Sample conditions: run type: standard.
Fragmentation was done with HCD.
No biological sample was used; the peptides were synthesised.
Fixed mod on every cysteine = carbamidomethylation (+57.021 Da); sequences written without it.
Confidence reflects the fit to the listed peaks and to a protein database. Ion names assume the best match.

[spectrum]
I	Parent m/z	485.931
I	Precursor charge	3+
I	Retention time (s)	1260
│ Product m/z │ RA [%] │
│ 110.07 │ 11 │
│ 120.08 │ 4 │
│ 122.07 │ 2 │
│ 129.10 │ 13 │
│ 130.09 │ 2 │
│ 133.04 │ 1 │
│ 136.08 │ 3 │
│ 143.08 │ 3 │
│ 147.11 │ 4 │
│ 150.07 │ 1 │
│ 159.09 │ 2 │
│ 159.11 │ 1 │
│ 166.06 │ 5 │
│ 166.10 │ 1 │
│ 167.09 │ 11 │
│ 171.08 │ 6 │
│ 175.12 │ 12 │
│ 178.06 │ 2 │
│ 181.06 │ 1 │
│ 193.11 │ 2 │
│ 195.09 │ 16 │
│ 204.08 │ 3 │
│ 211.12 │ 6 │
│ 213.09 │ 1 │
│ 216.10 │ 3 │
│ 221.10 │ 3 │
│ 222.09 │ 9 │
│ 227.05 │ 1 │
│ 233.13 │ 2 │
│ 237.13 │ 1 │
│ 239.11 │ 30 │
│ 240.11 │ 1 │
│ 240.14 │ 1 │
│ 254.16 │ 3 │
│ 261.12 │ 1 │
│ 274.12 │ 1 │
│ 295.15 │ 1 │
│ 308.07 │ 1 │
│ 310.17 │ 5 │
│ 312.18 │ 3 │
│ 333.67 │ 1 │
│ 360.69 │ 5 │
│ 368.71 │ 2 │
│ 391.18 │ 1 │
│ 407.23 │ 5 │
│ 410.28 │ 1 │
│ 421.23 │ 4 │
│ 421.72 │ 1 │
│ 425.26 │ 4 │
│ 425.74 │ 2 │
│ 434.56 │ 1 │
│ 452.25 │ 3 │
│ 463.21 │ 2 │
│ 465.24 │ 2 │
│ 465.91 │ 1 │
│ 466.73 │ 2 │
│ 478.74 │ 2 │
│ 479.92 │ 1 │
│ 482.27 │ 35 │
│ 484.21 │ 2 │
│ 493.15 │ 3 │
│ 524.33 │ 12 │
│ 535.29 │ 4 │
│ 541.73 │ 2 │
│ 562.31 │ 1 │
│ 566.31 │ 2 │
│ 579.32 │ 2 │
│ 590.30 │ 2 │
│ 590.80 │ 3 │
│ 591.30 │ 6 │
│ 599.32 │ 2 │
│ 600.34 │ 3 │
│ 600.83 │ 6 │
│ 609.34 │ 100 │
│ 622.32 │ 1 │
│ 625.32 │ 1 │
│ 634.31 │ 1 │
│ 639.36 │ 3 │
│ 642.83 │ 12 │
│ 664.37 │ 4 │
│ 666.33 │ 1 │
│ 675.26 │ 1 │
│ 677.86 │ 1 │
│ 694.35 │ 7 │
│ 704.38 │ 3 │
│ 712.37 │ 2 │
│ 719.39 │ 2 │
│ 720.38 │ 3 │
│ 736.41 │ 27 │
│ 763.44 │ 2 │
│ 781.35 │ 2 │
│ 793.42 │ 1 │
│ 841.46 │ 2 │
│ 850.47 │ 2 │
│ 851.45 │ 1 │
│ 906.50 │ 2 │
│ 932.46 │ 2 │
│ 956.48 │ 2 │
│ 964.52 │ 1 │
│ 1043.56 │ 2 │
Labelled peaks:
y(1): 175.12
y(2): 312.18
y(3): 425.26
y(4): 524.33
y(5): 639.36
y(6): 736.41
y(6)^2+: 368.71
y(8): 964.52
y(10)^2+: 609.34
y(11)^2+: 677.86
y(11)^3+: 452.25
b(2): 239.11
b(6): 720.38
b(6)^2+: 360.69
b(8): 932.46
b(8)^2+: 466.73
y(2)-NH3: 295.15
y(6)-NH3: 719.39
y(10)-H2O^2+: 600.34
y(10)-NH3^2+: 600.83
b(2)-H2O: 221.10
a(2): 211.12
internal-DP: 213.09
internal-PR: 254.16
internal-DVIH: 465.24
internal-PRID: 482.27
internal-PRIDP: 579.32
internal-PRIDPD: 694.35
Imm-H: 110.07
Match: THPRIDPDVIHR [99%]
Mods: none
Elemental formula: C63H102N22O18
Calculated monoisotopic mass: 1454.7742 Da
Intensity explained: 59%
Bonds covered: 9 of 11